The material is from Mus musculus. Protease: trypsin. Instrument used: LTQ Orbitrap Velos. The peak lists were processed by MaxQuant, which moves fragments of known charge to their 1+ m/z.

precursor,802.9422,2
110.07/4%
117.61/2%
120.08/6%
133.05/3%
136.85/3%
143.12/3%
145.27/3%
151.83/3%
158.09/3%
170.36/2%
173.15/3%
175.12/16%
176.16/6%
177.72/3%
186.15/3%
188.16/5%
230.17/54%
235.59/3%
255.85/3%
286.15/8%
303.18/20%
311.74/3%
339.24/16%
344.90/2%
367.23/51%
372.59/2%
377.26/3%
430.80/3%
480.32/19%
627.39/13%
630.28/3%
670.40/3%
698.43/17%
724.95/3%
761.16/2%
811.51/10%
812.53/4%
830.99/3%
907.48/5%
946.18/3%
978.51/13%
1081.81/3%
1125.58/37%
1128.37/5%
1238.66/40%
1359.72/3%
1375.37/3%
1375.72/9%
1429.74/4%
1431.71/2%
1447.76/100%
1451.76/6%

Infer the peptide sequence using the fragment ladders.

The precursor ion at m/z 802.9422 carries charge 2+, so its neutral mass is 1603.870 Da.

From the C-terminus, the y series, with water plus one proton (19.018) as its origin:
y1 175.12: +156.10 = R
y2 303.18: +128.06 = Q
y(n) 907.48: +604.30 = unidentified residues
y(n) 978.51: +71.03 = A
y(n) 1125.58: +147.07 = F
y(n) 1238.66: +113.08 = L/I
What remains between the final y ion and the whole peptide (MH+)? 366.22 = H with the terminal +229.16

Beginning at a proton (1.007), read the b ions from the N-terminus:
b1 367.23: +366.22 = H with the terminal +229.16
b2 480.32: +113.09 = L/I
b3 627.39: +147.07 = F
b4 698.43: +71.04 = A
b5 811.51: +113.08 = L/I

Given the precursor mass, the b ion at 811.51 and the y ion at 303.18 break bonds that are 491.19 apart: unidentified residues

Sequence with mass gaps: [TMT6plex]-HLFAL(491.19 Da)QR. L stands for leucine or isoleucine, which have the same mass.

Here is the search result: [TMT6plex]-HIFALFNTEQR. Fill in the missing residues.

491.19 = FNTE (calculated 491.202)
Its calculated mass is 1603.867 Da, and the precursor gives 1603.870.

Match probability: 99%
Assigned peaks:
110.07  Imm-H
120.08  Imm-F
158.09  y(1)-NH3
175.12  y(1)
230.17  tag ion
286.15  y(2)-NH3
303.18  y(2)
339.24  a(1)
367.23  b(1)
480.32  b(2)
627.39  b(3)
698.43  b(4)
811.51  b(5)
907.48  y(7)
978.51  y(8)
1125.58  y(9)
1238.66  y(10)